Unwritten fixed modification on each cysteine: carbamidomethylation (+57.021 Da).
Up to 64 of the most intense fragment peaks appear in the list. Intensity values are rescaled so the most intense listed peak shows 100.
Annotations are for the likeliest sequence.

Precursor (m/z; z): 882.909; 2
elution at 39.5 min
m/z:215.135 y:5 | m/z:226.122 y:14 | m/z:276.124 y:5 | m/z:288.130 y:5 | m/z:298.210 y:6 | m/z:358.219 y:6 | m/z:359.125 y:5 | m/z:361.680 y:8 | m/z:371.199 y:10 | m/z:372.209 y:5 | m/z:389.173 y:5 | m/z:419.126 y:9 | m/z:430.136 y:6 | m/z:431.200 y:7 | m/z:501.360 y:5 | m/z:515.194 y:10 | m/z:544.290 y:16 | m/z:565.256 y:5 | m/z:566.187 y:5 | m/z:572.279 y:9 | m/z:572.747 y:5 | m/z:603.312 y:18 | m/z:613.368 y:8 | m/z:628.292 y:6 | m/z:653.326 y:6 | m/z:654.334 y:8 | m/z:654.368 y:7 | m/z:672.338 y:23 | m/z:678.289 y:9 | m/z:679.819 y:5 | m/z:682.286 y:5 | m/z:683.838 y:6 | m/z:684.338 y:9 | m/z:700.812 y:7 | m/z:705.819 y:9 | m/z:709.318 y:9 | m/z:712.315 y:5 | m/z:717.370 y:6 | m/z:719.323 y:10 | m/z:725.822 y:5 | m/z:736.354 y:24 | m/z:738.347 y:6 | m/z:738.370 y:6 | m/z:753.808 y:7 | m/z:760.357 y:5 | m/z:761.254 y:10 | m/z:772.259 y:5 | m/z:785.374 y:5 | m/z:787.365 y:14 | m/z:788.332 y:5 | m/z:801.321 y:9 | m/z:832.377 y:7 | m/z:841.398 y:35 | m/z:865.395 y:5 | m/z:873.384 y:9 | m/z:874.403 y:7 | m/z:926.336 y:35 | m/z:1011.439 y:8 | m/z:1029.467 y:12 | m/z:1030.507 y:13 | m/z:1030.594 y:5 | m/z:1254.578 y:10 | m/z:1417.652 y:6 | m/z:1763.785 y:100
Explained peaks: 736.354 = y6 | 298.210 = b3 +LAI | 672.338 = b6 +MDQ | 787.365 = b7 +D | 1029.467 = b10 +GAN | 1254.578 = b12 +PQ | 1417.652 = b13 +Y | 719.323 = y6-NH3 | 832.377 = y7-H2O | 654.334 = b6-H2O | 874.403 = precursor-NH3 2+ | 603.312 = PQYLT internal
Candidate sequences:
1. LAIMDQDGANPQYLTD (confidence 0.90)
Chemical formula: C75H117N19O28S | Calculated mass: 1763.8036 Da | Neutral mass: 1763.803 Da | Residues whose order the peaks leave open: L1-I3, M4-Q6, G8-N10, P11-Q12, L14-D16

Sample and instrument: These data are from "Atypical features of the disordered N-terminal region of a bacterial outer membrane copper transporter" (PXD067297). Biological source: Caulobacter vibrioides NA1000. Conditions of this sample: strain: NA1000; medium: PYE. Digested with trypsin. The measurements were made on timsTOF Pro.